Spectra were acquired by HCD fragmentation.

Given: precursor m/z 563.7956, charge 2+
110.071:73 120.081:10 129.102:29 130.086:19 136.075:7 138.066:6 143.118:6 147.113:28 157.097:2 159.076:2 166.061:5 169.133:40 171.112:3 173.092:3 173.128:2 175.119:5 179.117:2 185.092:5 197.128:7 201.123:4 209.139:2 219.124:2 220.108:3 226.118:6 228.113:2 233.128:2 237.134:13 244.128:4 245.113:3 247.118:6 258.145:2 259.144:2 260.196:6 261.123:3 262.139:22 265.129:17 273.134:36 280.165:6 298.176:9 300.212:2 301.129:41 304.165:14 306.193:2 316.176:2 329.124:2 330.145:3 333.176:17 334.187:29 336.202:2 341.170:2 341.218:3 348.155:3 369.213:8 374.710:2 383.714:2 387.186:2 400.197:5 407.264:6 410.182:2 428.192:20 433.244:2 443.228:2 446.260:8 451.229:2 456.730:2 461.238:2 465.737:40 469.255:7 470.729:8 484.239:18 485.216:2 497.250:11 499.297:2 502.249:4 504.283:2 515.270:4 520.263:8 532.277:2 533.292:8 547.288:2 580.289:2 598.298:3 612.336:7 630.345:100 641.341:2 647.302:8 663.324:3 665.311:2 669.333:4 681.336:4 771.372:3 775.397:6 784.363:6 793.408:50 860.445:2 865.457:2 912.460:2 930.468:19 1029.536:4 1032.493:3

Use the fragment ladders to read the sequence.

Neutral mass 1125.577 Da (precursor m/z 563.7956, 2+).

y series | from C-terminus | start H2O + H+ (19.018):
y1 147.113: +128.095 = K
y2 262.139: +115.026 = D
y3 333.176: +71.037 = A
y4 446.260: +113.084 = L/I
y5 533.292: +87.032 = S
y6 630.345: +97.053 = P
y7 793.408: +163.063 = Y
y8 930.468: +137.060 = H
y9 1029.536: +99.068 = V
Gap between the last y ion and the whole peptide (MH+): 97.05 = P

b series, N-terminal residue first, counted from a proton (1.007):
b2 197.128: +196.121 = possibly P + V (order not shown)
b3 334.187: +137.059 = H
b4 497.250: +163.063 = Y
b6 681.336: +184.086 = possibly P + S (order not shown)
b8 865.457: +184.121 = possibly A + L/I (order not shown)
From the end of the b ladder to the whole peptide (MH+, less water): 243.12 = possibly D + K, or G + W, or R + S (order not shown)

The assignment is PVHYPSLADK, and calculation gives its mass as 1125.582 Da. The masses do not tell L from I, so that choice is not read from the ladders.

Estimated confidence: secure
Matched peaks:
147.113 y1
262.139 y2
333.176 y3
446.260 y4
533.292 y5
630.345 y6
793.408 y7
930.468 y8
465.737 y8++
1029.536 y9
515.270 y9++
197.128 b2
334.187 b3
497.250 b4
681.336 b6
341.170 b6++
865.457 b8
129.102 y1-H2O
130.086 y1-NH3
244.128 y2-H2O
245.113 y2-NH3
258.145 y5-H2O++
612.336 y6-H2O
775.397 y7-H2O
912.460 y8-H2O
456.730 y8-H2O++
179.117 b2-H2O
316.176 b3-H2O
663.324 b6-H2O
169.133 a2
306.193 a3
469.255 a4
157.097 int. PS-CO
173.128 int. SL-CO
185.092 int. PS
201.123 int. SL
209.139 int. VH-CO
233.128 int. YP-CO
237.134 int. VH
261.123 int. YP
273.134 int. HY-CO
280.165 int. PSL-H2O
298.176 int. PSL
301.129 int. HY
330.145 int. YPS-H2O
348.155 int. YPS
369.213 int. PSLA
387.186 int. SLAD
400.197 int. VHY
461.238 int. YPSL
484.239 int. PSLAD
485.216 int. HYPS
110.071 immonium H
136.075 immonium Y